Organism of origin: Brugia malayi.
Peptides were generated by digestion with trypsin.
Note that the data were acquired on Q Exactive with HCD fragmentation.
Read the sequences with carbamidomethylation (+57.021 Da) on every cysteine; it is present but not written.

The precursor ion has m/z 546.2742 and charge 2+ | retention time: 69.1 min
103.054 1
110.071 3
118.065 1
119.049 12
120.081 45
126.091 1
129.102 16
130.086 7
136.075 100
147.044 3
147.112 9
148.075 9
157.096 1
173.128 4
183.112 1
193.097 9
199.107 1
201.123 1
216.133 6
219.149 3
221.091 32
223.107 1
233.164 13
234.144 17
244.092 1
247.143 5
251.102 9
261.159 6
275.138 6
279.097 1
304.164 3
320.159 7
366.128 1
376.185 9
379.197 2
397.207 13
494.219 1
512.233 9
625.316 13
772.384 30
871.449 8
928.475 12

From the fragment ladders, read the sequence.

Charge 2+ and m/z 546.2742 put the neutral mass of the precursor at 1090.534 Da.

Starting from water plus a proton (19.018), the y series reads from the C-terminus:
y1 147.112: +128.094 = K
y2 234.144: +87.032 = S
y3 397.207: +163.063 = Y
y4 512.233: +115.026 = D
y5 625.316: +113.083 = L/I
y6 772.384: +147.068 = F
y7 871.449: +99.065 = V
y8 928.475: +57.026 = G
The last y ion falls 163.07 short of MH+, which corresponds to Y

b ions read from the N-terminal end; the starting point is a proton (1.007):
b2 221.091: +220.084 = a gap consistent with G + Y
b3 320.159: +99.068 = V

For the matched peptide, YGVFLDYSK, the calculated mass is 1090.534 Da. Note that the steps do not separate L from I.

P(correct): 99%
Peak identities:
147.112  y1
234.144  y2
397.207  y3
512.233  y4
625.316  y5
772.384  y6
871.449  y7
928.475  y8
221.091  b2
320.159  b3
129.102  y1-H2O
130.086  y1-NH3
216.133  y2-H2O
379.197  y3-H2O
494.219  y4-H2O
193.097  a2
157.096  internal-GV
219.149  internal-VF-CO
223.107  internal-YS-CO
233.164  internal-FL-CO
247.143  internal-VF
251.102  internal-YS
261.159  internal-FL
279.097  internal-DY
304.164  internal-GVF
366.128  internal-DYS
376.185  internal-FLD
120.081  imm F
136.075  imm Y